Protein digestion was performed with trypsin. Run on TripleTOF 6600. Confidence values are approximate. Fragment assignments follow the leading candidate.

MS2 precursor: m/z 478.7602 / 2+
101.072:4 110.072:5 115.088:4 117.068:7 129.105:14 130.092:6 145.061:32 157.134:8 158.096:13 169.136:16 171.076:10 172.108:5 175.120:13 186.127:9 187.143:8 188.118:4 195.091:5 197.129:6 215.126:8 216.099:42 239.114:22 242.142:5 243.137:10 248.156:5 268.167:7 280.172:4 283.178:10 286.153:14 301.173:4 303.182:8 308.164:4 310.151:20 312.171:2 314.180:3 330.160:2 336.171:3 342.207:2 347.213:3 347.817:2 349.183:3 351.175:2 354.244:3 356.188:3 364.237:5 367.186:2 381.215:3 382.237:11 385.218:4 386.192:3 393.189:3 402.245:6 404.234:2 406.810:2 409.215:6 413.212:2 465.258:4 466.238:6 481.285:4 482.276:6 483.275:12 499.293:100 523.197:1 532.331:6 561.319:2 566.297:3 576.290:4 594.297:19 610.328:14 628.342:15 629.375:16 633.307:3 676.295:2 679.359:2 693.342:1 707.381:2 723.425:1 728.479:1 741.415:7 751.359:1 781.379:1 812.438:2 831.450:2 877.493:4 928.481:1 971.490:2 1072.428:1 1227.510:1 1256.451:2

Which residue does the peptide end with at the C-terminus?
Arginine, symbol R.

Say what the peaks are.
a2 117.068 | b2 145.061 | y1 175.120 | int(PV) 197.129 | b3 216.099 | int(PVA) 268.167 | y3-NH3 286.153 | y3 303.182 | y4-NH3 385.218 | y4 402.245 | y5-NH3 482.276 | y5 499.293 | y6-H2O 610.328 | y6 628.342 | b8-H2O 707.381 | y7-H2O 723.425 | y7 741.415

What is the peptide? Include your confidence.
SGALEPVAGR, probability 0.99

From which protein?
Predicted oxidoreductases (Related to aryl-alcohol dehydrogenases) (Cgl0100, Q8NU47), residues 89 to 98.

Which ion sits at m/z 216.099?
m/z 216.099 is assigned as b3, that is, the first 3 residues (SGA), charge 1+.

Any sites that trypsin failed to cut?
No.